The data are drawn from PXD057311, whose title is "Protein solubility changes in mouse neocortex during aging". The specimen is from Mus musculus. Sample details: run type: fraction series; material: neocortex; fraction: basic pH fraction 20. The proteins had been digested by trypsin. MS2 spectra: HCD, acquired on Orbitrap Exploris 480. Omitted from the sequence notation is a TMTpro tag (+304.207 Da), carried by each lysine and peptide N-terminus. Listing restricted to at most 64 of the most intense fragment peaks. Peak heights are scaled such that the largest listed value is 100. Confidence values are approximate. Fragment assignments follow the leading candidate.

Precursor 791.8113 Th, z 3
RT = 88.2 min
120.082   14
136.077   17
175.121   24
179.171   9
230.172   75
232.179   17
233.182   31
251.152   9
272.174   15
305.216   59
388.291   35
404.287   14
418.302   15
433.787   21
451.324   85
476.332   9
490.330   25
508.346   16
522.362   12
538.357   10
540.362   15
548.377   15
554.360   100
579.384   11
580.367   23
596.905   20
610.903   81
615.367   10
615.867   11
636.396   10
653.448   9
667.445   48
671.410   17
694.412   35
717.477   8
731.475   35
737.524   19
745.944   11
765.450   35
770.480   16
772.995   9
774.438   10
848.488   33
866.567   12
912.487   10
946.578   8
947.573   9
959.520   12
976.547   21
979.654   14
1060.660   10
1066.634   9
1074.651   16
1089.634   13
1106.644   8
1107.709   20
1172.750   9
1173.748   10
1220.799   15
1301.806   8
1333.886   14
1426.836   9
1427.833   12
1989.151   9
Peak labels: 451.324 [y1+ +K], 580.367 [y2+ +E], 694.412 [y3+ +N], 765.450 [y4+ +A], 912.487 [y5+ +M(ox)], 737.524 [b1+ +K], 866.567 [b2+ +E], 433.787 [b2++], 979.654 [b3+ +I], 490.330 [b3++], 1107.709 [b4+ +Q], 554.360 [b4++], 1220.799 [b5+ +L], 610.903 [b5++], 1333.886 [b6+ +L], 667.445 [b6++], 731.475 [b7++ +Q], 848.488 [y5-CH4SO+], 976.547 [y6-CH4SO+], 1089.634 [y7-CH4SO+], 770.480 [prec-CH4SO+++], 305.216 [cleaved tag]
Best match: KEIQLLQM(ox)ANEK 0.99
Monoisotopic mass: 2372.3919 Da; Protein: TBC1 domain family member 24 (Tbc1d24, Q3UUG6); Position in protein: 298-309; Neutral mass: 2372.412 Da; Order taken from the database: none